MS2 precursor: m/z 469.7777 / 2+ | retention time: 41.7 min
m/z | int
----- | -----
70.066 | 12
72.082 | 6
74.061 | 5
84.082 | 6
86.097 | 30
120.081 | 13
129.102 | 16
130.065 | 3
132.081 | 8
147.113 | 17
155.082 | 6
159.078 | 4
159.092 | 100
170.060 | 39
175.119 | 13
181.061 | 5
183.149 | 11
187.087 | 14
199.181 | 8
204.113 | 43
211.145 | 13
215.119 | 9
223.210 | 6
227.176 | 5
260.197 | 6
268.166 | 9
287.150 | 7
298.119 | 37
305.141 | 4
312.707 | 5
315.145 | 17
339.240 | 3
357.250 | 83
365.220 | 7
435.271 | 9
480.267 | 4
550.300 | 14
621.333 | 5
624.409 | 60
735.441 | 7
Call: WQPGIPLK
Match probability: 0.98
Lower-ranked matches: nothing close
Modified residues: none
Molecular formula: C46H71N11O10
Error: +2.5 ppm
Matched intensity: 68%
Measured neutral mass: 937.541 Da
Order taken from the database: W1-Q2, P3-I5
Explained peaks:
159.092 → immonium W
357.250 → y3
624.409 → y6
298.119 → b2-17
86.097 → immonium L/I
147.113 → y1
315.145 → b2
129.102 → y1-18
211.145 → internal IP
70.066 → immonium P
183.149 → internal IP-28
268.166 → internal PGI
287.150 → a2
735.441 → y7-17
365.220 → internal PGIP
155.082 → internal PG
260.197 → y2
84.082 → immonium K-17
312.707 → y6^2
339.240 → y3-18

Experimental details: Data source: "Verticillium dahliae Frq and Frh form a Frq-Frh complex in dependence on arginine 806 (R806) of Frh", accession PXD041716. Sample origin: Verticillium dahliae JR2. Experimental condition: strain: JR2; material: mycelium; medium: simulated xylem medium (liquid); time: 2 days. Digested with trypsin. The spectra come from Q Exactive HF, and fragmentation was by HCD.